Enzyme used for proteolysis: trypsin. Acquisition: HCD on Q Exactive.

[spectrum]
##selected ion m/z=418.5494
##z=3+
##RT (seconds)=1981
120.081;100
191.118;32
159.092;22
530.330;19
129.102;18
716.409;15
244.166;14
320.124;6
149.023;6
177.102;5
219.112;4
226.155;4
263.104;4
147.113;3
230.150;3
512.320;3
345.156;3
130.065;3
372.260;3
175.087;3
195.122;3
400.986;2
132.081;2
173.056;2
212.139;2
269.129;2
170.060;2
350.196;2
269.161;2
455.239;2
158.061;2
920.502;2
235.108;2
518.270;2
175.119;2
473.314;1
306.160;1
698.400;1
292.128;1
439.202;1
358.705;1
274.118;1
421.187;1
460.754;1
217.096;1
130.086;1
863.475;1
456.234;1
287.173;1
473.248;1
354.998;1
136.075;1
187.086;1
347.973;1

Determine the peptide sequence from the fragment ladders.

Precursor: m/z 418.5494; charge: 3+; neutral mass: 1252.626 Da.

y ions, from the C-terminus, starting at water plus a proton (19.018):
y1 147.113: +128.095 = K
y2 244.166: +97.053 = P
y3 372.260: +128.094 = K
y4 473.314: +101.054 = T
y5 530.330: +57.016 = G
y6 716.409: +186.079 = W
y7 863.475: +147.066 = F
y8 920.502: +57.027 = G
Intact peptide (MH+) less the final y ion: 333.13 = a gap that may be F + W, or M(+15.99) + W (this step gives no order)

Result: [gap 333.13]GFWGTKPK, incomplete where a mass is shown.

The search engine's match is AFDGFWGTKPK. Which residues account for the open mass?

333.13 Da is AFD, whose residues add up to 333.132.
Calculated mass 1252.624 Da; observed 1252.626 Da.

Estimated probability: 0.99
Ions assigned:
mz,ion
120.081,Imm-F
129.102,y1-H2O
130.086,y1-NH3
147.113,y1
159.092,Imm-W
173.056,DG internal
191.118,a2
212.139,TK-H2O internal
219.112,b2
226.155,y2-H2O
230.150,TK internal
235.108,FD-CO internal
244.166,y2
263.104,FD internal
269.161,GTK-H2O internal
287.173,GTK internal
320.124,FDG internal
345.156,WGT internal
350.196,y6-NH3 2+
358.705,y6 2+
372.260,y3
460.754,y8 2+
473.248,WGTK internal
473.314,y4
512.320,y5-H2O
518.270,y9 2+
530.330,y5
698.400,y6-H2O
716.409,y6
863.475,y7
920.502,y8